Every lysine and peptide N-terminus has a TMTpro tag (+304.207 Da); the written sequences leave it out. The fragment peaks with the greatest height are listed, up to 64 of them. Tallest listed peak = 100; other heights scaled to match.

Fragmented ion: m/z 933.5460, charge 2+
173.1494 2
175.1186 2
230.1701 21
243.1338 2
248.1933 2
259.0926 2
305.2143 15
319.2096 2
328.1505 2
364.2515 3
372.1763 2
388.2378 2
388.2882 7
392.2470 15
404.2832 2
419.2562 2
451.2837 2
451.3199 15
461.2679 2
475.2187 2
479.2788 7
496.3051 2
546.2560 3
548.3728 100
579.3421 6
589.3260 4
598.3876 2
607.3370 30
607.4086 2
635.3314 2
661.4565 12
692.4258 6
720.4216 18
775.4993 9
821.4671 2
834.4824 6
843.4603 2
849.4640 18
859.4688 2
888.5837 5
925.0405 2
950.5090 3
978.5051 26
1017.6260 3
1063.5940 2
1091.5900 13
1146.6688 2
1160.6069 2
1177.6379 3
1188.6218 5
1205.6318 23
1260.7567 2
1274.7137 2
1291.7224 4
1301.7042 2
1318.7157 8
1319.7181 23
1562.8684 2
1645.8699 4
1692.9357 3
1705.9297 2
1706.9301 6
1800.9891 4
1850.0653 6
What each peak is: {"243.1338": "int(IE)", "259.0926": "int(EE)", "305.2143": "whole tag", "364.2515": "a1", "372.1763": "int(IEE)", "392.2470": "b1", "451.2837": "a2", "451.3199": "y1", "461.2679": "b2-H2O", "479.2788": "b2", "548.3728": "y2", "579.3421": "a3", "589.3260": "b3-H2O", "607.3370": "b3", "661.4565": "y3", "692.4258": "a4", "720.4216": "b4", "775.4993": "y4", "821.4671": "a5", "849.4640": "b5", "888.5837": "y5", "925.0405": "parent-NH3 2+", "950.5090": "a6", "978.5051": "b6", "1017.6260": "y6", "1063.5940": "a7", "1091.5900": "b7", "1146.6688": "y7", "1177.6379": "a8", "1205.6318": "b8", "1318.7157": "b9"}
Call: SSQIEELNLPK (prob. 99%)
Modifications: only the fixed ones | Calculated monoisotopic mass: 1865.0755 Da | Mass error: +1.0 ppm | Explained intensity: 73% | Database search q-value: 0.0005 | Measured neutral mass: 1865.077 Da | Termini: one end was not made by the enzyme | Stretches of unproven order: none

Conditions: The analysed material came from Mus musculus. Sample conditions: strain: C57BL/6J; genotype: wild type; mixed in run: ages 6, 15, 24 and 30 months. Proteins were cut into peptides with trypsin. Instrument of acquisition: Orbitrap Fusion Lumos.